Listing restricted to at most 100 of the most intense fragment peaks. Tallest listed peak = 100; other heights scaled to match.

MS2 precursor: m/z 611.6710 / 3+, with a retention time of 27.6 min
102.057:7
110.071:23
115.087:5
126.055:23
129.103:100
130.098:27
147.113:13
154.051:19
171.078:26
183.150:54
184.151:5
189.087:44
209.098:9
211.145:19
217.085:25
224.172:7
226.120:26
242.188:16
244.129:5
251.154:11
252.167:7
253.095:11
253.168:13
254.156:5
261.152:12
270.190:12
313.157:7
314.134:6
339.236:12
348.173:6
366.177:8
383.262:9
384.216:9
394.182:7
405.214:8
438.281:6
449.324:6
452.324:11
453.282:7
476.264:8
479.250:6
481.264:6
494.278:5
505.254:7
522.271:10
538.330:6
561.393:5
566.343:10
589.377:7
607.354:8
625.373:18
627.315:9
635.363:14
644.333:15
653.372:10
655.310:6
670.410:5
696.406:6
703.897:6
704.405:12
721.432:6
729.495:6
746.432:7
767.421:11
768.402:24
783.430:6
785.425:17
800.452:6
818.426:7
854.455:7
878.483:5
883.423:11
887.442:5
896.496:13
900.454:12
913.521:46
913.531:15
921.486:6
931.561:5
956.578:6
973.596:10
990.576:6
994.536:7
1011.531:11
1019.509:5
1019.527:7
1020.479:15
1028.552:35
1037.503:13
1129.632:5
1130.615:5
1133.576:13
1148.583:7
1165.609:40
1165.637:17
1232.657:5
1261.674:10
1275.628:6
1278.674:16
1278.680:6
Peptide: SEPIKLHDLRPAAGSNK, confident, 99%
Monoisotopic mass: 1831.9904 Da
Error: +0.4 ppm
Intensity explained: 40%
From protein: Large ribosomal subunit protein uL15 (rplO, P0C544)
Precursor neutral mass: 1831.991 Da
Identified fragments: 102.06 is imm. E; 110.07 is imm. H; 129.10 is y1-H2O; 147.11 is y1; 189.09 is a2; 217.09 is b2; 244.13 is y2-NH3; 261.15 is y2; 314.13 is b3; 366.18 is int. LHD; 405.21 is y4; 438.28 is int. LRPA; 452.32 is int. PIKL; 627.32 is y7-NH3; 635.36 is b11-NH3²⁺; 644.33 is y7; 703.90 is y13²⁺; 704.41 is int. PIKLHD; 800.45 is y8; 896.50 is y9-NH3; 913.52 is y9; 1011.53 is y10-NH3; 1028.55 is y10; 1148.58 is y11-NH3; 1165.61 is y11; 1261.67 is y12-NH3; 1278.68 is y12

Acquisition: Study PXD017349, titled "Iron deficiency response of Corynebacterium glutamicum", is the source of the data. Species sampled: Corynebacterium glutamicum ATCC 13032. The study examines how the soil bacterium Corynebacterium glutamicum adjusts its proteome to iron limitation during growth in glucose minimal medium. Wild-type cells were grown with regular (36 µM) or low (1 µM) iron in biological triplicates, with technical replicates, and harvested in late exponential phase. They were analysed by shotgun nanoLC-MS/MS and SWATH-MS quantification. Sample details: strain: ATCC 13032; genotype: wild type; material: cells; medium: glucose minimal medium; time: late exponential phase; treatment: regular iron; dose: 36 µM iron. Enzyme: trypsin. Which instrument? TripleTOF 6600.